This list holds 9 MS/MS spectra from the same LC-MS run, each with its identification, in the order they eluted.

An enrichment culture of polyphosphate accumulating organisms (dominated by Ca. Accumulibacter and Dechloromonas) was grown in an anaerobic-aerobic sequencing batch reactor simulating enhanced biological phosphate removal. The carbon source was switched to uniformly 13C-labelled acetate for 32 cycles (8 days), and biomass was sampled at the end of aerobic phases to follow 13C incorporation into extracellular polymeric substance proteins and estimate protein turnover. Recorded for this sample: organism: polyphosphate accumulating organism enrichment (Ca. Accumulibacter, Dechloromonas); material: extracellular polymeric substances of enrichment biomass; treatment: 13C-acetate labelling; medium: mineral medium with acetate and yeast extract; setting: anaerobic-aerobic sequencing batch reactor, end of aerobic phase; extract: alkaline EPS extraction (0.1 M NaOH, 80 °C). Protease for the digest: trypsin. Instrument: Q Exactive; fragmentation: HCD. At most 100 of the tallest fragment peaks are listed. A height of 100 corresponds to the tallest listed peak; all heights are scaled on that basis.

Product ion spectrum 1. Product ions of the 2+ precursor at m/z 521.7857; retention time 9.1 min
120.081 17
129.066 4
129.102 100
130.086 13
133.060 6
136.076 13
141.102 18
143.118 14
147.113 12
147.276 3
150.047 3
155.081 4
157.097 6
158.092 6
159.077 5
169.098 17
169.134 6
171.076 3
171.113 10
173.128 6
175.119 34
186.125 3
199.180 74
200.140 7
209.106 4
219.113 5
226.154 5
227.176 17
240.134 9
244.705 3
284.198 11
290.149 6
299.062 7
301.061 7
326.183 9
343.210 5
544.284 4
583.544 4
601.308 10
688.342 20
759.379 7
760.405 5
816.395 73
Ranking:
1. LIGASGSNPAR 99%
Modifications: none | Theoretical neutral mass: 1041.5567 Da | Residues the ladder does not order: S7-N8, P9-A10
What each peak is: y1+ at 175.12, y3+ at 343.21, y5+ at 544.28, y6+ at 601.31, y7+ at 688.34, y8+ at 759.38, y9+ at 816.40, b2+ at 227.18, b3+ at 284.20, y1-NH3+ at 158.09, y3-NH3+ at 326.18, a2+ at 199.18, int GA at 129.07, int PA-CO at 141.10, int IG-CO at 143.12, int AS at 159.08, int PA at 169.10, int IG at 171.11

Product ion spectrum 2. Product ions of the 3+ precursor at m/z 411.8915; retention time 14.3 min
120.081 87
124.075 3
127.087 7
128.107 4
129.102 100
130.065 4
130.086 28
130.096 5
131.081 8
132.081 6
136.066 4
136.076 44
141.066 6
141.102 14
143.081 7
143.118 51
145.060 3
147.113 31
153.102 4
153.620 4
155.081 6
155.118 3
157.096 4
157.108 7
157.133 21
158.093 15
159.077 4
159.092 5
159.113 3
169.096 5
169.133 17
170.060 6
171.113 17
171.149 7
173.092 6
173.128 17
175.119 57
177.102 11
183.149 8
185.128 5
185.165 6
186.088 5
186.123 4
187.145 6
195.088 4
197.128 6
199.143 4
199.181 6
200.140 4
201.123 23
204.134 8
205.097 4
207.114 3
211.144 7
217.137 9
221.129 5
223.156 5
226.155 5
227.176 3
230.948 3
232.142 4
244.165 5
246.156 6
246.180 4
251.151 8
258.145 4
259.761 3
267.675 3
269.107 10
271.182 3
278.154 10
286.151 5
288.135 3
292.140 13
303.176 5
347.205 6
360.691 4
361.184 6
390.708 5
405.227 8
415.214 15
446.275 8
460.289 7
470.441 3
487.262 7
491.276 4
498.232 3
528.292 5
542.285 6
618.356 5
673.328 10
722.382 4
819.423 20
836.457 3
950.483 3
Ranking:
1. IGIMPGHIHMK 99%
Modifications: none | Theoretical neutral mass: 1232.6522 Da | Residues the ladder does not order: I1-G2, G6-H7
What each peak is: y1+ at 147.11, y2+ at 278.15, y3+ at 415.21, y4+ at 528.29, y6+ at 722.38, y7+ at 819.42, y8+ at 950.48, b2+ at 171.11, y1-H2O+ at 129.10, y1-NH3+ at 130.09, b2-H2O+ at 153.10, a2+ at 143.12

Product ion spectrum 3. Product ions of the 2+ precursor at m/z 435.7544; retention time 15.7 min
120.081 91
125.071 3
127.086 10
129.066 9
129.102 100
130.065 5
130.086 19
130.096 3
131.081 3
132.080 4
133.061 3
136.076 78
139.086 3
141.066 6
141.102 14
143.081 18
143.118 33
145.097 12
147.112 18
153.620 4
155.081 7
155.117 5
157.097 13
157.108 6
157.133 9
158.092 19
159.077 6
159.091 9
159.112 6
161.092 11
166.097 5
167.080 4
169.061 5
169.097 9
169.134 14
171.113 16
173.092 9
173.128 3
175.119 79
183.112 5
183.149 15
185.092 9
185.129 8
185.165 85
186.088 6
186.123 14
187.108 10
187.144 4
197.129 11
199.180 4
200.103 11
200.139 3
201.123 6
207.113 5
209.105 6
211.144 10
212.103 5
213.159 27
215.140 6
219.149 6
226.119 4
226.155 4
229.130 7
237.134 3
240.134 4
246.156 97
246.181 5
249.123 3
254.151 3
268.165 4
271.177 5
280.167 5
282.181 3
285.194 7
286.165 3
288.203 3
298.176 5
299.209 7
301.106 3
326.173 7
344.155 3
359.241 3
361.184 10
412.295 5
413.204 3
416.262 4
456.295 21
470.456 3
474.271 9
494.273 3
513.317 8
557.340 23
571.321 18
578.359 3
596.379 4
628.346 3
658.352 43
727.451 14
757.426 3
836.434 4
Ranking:
1. LVSPIDAR 99%
Modifications: none | Theoretical neutral mass: 869.4971 Da | Residues the ladder does not order: none
What each peak is: y1+ at 175.12, y2+ at 246.16, y3+ at 361.18, y4+ at 474.27, y5+ at 571.32, y5++ at 286.17, y6+ at 658.35, y7+ at 757.43, b2+ at 213.16, y1-H2O+ at 157.11, y1-NH3+ at 158.09, y2-NH3+ at 229.13, y3-NH3+ at 344.16, b3-H2O+ at 282.18, a2+ at 185.17, int SPI-H2O at 280.17, int SPI at 298.18, int PID at 326.17, int SPID at 413.20

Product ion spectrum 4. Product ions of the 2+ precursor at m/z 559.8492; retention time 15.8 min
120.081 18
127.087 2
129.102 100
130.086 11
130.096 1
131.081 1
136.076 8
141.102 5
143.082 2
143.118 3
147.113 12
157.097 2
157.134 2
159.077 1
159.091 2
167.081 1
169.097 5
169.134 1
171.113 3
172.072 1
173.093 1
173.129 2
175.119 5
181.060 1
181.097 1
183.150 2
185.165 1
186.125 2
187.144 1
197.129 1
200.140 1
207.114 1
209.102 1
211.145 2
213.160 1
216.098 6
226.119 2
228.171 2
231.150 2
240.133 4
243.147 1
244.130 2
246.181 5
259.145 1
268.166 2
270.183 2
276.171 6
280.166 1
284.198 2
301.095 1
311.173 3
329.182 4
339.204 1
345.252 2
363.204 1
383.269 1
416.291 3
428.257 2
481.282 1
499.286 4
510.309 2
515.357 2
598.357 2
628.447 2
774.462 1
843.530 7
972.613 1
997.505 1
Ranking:
1. FKSQIVAVVK 99%
Modifications: none | Theoretical neutral mass: 1117.6859 Da | Residues the ladder does not order: F1-K2
What each peak is: y1+ at 147.11, y2+ at 246.18, y3+ at 345.25, y4+ at 416.29, y5+ at 515.36, y6+ at 628.45, y8+ at 843.53, b2+ at 276.17, b3+ at 363.20, b7+ at 774.46, y1-H2O+ at 129.10, y1-NH3+ at 130.09, y2-H2O+ at 228.17, b2-NH3+ at 259.15, b8-H2O++ at 428.26, int VAV at 270.18, int IVA at 284.20, int SQI-H2O at 311.17, int SQI at 329.18, int IVAV at 383.27, F immonium at 120.08

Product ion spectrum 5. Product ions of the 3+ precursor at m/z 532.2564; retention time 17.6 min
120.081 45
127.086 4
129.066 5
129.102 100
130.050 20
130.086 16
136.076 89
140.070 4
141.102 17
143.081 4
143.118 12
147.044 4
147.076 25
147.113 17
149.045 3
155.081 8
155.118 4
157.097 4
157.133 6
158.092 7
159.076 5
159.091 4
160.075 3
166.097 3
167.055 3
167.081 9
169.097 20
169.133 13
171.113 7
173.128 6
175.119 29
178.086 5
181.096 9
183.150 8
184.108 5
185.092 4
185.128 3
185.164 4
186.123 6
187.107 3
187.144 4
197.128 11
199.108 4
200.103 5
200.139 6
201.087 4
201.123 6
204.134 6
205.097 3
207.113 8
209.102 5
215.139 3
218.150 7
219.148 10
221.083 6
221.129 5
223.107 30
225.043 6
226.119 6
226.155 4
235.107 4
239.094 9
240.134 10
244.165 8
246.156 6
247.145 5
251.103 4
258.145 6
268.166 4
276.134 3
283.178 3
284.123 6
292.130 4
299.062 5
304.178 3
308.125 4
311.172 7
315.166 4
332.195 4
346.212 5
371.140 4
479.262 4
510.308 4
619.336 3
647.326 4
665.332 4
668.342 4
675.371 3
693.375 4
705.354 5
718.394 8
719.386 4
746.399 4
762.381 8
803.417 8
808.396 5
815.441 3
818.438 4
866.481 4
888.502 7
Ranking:
1. YQKSYYPADFQGK 99%
Modifications: none | Theoretical neutral mass: 1593.7464 Da | Residues the ladder does not order: Y1-Q2, K3-Y6, A8-D9
What each peak is: y1+ at 147.11, y2+ at 204.13, y3+ at 332.20, y4+ at 479.26, y4++ at 240.13, y6+ at 665.33, y7+ at 762.38, b2+ at 292.13, y1-H2O+ at 129.10, y1-NH3+ at 130.09, y2-H2O+ at 186.12, y2-NH3+ at 187.11, y3-NH3+ at 315.17, y6-H2O+ at 647.33, int PAD at 284.12, F immonium at 120.08, Y immonium at 136.08

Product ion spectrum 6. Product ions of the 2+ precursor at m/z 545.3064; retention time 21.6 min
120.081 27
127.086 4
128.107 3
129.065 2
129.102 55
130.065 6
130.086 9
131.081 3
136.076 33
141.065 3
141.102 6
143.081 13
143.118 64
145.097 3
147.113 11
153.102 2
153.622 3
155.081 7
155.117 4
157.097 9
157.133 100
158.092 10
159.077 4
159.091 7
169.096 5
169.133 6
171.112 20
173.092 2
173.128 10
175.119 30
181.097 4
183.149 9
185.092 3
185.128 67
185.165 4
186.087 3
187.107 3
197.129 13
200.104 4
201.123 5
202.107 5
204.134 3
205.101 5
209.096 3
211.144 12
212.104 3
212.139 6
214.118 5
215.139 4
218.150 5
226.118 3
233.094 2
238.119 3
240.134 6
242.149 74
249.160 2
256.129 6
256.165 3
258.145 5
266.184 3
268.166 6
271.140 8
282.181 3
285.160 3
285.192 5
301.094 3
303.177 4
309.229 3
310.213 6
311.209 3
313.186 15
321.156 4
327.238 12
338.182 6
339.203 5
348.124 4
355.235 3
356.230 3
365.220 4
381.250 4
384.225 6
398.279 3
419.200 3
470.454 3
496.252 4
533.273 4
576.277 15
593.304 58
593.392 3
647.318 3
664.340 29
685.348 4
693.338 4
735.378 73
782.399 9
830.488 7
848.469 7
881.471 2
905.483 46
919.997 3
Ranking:
1. ALGLAAPGTYR 99%
Modifications: none | Theoretical neutral mass: 1088.5978 Da | Residues the ladder does not order: A1-L2, G8-T9
What each peak is: y1+ at 175.12, y2+ at 338.18, y4+ at 496.25, y5+ at 593.30, y6+ at 664.34, y7+ at 735.38, y8+ at 848.47, y9+ at 905.48, b2+ at 185.13, b3+ at 242.15, b4+ at 355.24, y1-NH3+ at 158.09, y2-NH3+ at 321.16, y5-NH3+ at 576.28, y6-NH3+ at 647.32, a2+ at 157.13, a4+ at 327.24, int PG-CO at 127.09, int GT-CO at 131.08, int GT-H2O at 141.07, int AP-CO at 141.10, int AA at 143.08, int LG-CO at 143.12, int PG at 155.08, int GT at 159.08, int AP at 169.10, int LG at 171.11, int APG at 226.12, int PGT-H2O at 238.12, int AAP at 240.13, int PGT at 256.13, int LAA at 256.17, int GLAA at 313.19, Y immonium at 136.08

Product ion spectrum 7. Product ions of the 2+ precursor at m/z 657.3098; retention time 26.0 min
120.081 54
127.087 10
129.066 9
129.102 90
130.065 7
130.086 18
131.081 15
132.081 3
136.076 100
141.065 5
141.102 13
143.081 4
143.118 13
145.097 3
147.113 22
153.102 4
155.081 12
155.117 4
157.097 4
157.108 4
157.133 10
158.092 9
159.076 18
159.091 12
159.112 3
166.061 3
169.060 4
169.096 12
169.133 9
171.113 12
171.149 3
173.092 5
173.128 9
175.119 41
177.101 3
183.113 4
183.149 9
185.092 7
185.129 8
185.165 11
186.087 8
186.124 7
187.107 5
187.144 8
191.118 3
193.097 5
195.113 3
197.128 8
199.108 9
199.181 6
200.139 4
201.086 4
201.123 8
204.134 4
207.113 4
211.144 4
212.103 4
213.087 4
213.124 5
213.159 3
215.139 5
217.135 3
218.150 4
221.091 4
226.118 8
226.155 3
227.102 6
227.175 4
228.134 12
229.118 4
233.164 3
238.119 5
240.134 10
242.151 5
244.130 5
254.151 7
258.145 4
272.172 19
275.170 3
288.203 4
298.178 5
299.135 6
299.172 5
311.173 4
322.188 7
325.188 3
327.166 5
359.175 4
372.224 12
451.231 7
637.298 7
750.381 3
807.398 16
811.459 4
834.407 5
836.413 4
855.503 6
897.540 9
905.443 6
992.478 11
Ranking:
1. SAYGQGLADEFR 99%
Modifications: none | Theoretical neutral mass: 1312.6048 Da | Residues the ladder does not order: S1-A2, G4-Q5, A8-D9
What each peak is: y1+ at 175.12, y2+ at 322.19, y3+ at 451.23, y5+ at 637.30, y6+ at 750.38, y7+ at 807.40, y9+ at 992.48, b2+ at 159.08, y1-H2O+ at 157.11, y1-NH3+ at 158.09, b2-H2O+ at 141.07, a2+ at 131.08, int GLA at 242.15, int QGL at 299.17, F immonium at 120.08, Y immonium at 136.08

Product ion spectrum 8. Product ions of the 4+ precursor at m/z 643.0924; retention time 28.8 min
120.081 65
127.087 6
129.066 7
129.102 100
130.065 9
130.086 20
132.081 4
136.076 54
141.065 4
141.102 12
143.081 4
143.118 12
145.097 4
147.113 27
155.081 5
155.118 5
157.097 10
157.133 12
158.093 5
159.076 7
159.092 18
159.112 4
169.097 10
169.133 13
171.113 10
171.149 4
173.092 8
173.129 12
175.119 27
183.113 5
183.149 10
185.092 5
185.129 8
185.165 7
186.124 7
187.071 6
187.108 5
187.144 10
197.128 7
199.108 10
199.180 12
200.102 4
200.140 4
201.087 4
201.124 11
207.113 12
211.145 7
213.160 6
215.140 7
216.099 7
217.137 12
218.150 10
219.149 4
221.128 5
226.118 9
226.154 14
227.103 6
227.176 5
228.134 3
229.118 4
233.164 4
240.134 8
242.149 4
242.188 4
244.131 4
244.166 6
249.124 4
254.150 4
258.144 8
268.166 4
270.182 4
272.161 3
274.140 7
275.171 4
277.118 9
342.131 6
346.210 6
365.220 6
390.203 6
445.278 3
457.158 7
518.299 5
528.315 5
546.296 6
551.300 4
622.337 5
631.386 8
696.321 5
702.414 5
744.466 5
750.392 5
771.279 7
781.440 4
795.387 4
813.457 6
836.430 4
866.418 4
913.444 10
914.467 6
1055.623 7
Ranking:
1. IKFELLPEDDQADPKQGSIVAQK 90%
Modifications: none | Theoretical neutral mass: 2568.3435 Da | Residues the ladder does not order: I1-K2, F3-E4, P7-D13, P14-Q16, G17-I19
What each peak is: y1+ at 147.11, y2+ at 275.17, y3+ at 346.21, y4+ at 445.28, y7+ at 702.41, y10+ at 1055.62, y10++ at 528.32, y17++ at 913.44, b2+ at 242.19, b4+ at 518.30, b5+ at 631.39, b6+ at 744.47, y1-H2O+ at 129.10, y1-NH3+ at 130.09, y2-NH3+ at 258.14, y8-NH3+ at 813.46, b3-H2O++ at 186.12, int PED at 342.13, int FEL at 390.20, int PEDD at 457.16, F immonium at 120.08

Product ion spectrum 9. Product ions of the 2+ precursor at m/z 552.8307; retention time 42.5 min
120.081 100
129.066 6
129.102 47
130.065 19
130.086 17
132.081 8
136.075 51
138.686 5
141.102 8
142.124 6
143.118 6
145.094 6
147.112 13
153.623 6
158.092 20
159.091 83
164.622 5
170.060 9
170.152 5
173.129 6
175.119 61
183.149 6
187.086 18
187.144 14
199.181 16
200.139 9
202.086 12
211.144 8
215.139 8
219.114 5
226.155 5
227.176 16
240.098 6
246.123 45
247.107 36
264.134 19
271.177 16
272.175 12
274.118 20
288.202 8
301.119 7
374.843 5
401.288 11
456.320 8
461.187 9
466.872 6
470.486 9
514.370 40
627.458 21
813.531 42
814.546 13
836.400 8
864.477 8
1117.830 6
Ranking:
1. QYWILLLR 99%
Modifications: none | Theoretical neutral mass: 1103.6492 Da | Residues the ladder does not order: Q1-Y2
What each peak is: y1+ at 175.12, y2+ at 288.20, y3+ at 401.29, y4+ at 514.37, y5+ at 627.46, y6+ at 813.53, y1-NH3+ at 158.09, y2-NH3+ at 271.18, b2-H2O+ at 274.12, b3-NH3+ at 461.19, a2+ at 264.13, int IL-CO at 199.18, int IL at 227.18, Y immonium at 136.08, W immonium at 159.09